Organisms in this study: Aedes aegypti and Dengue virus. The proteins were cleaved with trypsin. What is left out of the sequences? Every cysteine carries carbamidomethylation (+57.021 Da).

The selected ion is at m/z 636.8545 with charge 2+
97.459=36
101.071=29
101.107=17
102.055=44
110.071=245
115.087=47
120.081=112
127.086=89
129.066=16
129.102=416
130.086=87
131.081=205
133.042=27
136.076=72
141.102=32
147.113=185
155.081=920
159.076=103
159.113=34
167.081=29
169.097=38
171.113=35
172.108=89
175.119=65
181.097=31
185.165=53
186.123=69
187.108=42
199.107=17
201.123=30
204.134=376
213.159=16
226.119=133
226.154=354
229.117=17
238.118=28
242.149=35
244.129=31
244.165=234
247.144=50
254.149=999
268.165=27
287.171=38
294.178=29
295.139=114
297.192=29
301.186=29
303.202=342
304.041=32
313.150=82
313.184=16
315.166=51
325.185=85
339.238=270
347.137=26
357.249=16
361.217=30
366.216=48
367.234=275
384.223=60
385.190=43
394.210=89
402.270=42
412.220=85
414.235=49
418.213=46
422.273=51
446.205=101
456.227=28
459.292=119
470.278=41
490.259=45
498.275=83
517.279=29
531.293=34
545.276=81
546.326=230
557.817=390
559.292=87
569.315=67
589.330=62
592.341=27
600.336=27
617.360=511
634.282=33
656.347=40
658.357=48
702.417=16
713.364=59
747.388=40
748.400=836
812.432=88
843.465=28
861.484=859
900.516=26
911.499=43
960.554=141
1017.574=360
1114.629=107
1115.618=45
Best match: SAPGVIMASGVVGK
Probability correct: 0.99
Modified residues: none | Formula: C55H97N15O17S | Cleavages seen: 12 of 13 | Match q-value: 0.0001 | Neutral mass: 1271.694 Da | Order not fixed by the main ion series: S1-A2
Ions assigned: 147.113 [y(1)]; 204.134 [y(2)]; 303.202 [y(3)]; 402.270 [y(4)]; 459.292 [y(5)]; 546.326 [y(6)]; 617.360 [y(7)]; 748.400 [y(8)]; 861.484 [y(9)]; 960.554 [y(10)]; 1017.574 [y(11)]; 1114.629 [y(12)]; 557.817 [y(12)++]; 159.076 [b(2)]; 313.150 [b(4)]; 412.220 [b(5)]; 656.347 [b(7)]; 129.102 [y(1)-H2O]; 130.086 [y(1)-NH3]; 186.123 [y(2)-H2O]; 187.108 [y(2)-NH3]; 600.336 [y(7)-NH3]; 238.118 [b(3)-H2O]; 295.139 [b(4)-H2O]; 394.210 [b(5)-H2O]; 131.081 [a(2)]; 384.223 [a(5)]; 127.086 [internal PG-CO]; 141.102 [internal AP-CO]; 155.081 [internal PG]; 169.097 [internal AP]; 185.165 [internal VI-CO]; 213.159 [internal VI]; 226.119 [internal APG]; 244.129 [internal SGV]; 254.149 [internal PGV]; 313.184 [internal GVVG]; 315.166 [internal ASGV]; 325.185 [internal APGV]; 347.137 [internal MASG]; 367.234 [internal PGVI]; 498.275 [internal PGVIM]; 101.107 [immonium K]